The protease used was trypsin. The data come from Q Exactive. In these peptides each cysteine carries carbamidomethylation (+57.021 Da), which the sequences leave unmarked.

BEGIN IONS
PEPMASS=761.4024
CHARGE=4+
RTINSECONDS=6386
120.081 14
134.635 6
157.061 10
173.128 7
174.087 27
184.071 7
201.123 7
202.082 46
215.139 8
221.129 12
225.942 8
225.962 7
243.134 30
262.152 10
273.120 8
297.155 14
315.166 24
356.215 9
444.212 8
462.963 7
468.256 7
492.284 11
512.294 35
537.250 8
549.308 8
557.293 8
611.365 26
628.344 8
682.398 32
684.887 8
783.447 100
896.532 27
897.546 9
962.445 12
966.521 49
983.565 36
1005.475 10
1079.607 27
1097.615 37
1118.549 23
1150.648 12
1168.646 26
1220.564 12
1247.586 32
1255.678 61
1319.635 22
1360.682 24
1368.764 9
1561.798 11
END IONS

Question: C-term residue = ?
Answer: That is arginine (R).

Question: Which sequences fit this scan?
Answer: NSIDAVSDRDFVLELLSANSITAVHLSR 99%

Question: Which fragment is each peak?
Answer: 120.08 F immonium; 173.13 SI-CO internal; 174.09 a2; 184.07 b2-H2O; 201.12 SI internal; 202.08 b2; 215.14 IT internal; 243.13 LE internal; 262.15 y2; 273.12 SAN internal; 297.16 b3-H2O; 315.17 b3; 492.28 y9^2+; 512.29 y4; 537.25 b10^2+; 549.31 y10^2+; 611.37 y5; 628.34 y12^2+; 682.40 y6; 684.89 y13^2+; 783.45 y7; 896.53 y8; 983.57 y9; 1079.61 y10-H2O; 1097.62 y10; 1150.65 y11-H2O; 1168.65 y11; 1220.56 b11; 1255.68 y12; 1319.64 b12; 1368.76 y13

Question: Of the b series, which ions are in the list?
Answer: b2, b3, b10, b11 and b12.

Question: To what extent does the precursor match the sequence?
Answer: Using the theoretical m/z of 761.4018, one obtains an error of +0.8 ppm.